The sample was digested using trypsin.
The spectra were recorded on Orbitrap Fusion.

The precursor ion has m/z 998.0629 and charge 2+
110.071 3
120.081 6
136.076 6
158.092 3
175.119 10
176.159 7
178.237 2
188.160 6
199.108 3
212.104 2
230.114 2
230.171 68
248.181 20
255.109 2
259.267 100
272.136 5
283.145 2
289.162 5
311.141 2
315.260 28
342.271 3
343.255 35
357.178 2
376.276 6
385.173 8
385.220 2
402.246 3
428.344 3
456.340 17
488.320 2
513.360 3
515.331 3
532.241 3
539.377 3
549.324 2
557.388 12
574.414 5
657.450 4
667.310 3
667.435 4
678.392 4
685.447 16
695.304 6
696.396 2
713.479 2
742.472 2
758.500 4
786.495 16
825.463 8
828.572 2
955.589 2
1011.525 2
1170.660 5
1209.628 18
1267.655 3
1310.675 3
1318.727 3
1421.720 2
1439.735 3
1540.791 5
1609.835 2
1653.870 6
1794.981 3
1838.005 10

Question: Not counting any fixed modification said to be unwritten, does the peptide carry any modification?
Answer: Yes, the peptide carries a TMT 6/10/11-plex tag on the N-terminus.

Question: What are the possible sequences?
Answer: (+229.16)-ILTQTPTGEFYIINR
Conf.: 99%

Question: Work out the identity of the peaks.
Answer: immonium F 120.081; immonium Y 136.076; y1-NH3 158.092; y1 175.119; int(TP) 199.108; int(TQ-H2O) 212.104; int(TQ) 230.114; whole tag 230.171; y2-NH3 272.136; int(FY-CO) 283.145; y2 289.162; int(FY) 311.141; a1 315.260; b1 343.255; int(TPTG) 357.178; int(PTGE) 385.173; y3-NH3 385.220; y3 402.246; a2 428.344; b2 456.340; y4 515.331; int(PTGEF) 532.241; b3-H2O 539.377; b3 557.388; a4 657.450; b4-H2O 667.435; y5 678.392; b4 685.447; int(PTGEFY) 695.304; a5 758.500; b5 786.495; y6 825.463; y8 1011.525; b9 1170.660; y10 1209.628; y11 1310.675; y12-NH3 1421.720

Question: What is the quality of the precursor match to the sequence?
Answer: Calculated m/z: 998.0593; error: +3.6 ppm.

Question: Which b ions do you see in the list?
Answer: b1, b2, b3, b4, b5 and b9.

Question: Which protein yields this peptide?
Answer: Putative L,D-transpeptidase YkuD (ykuD, O34816), residues 86 to 100.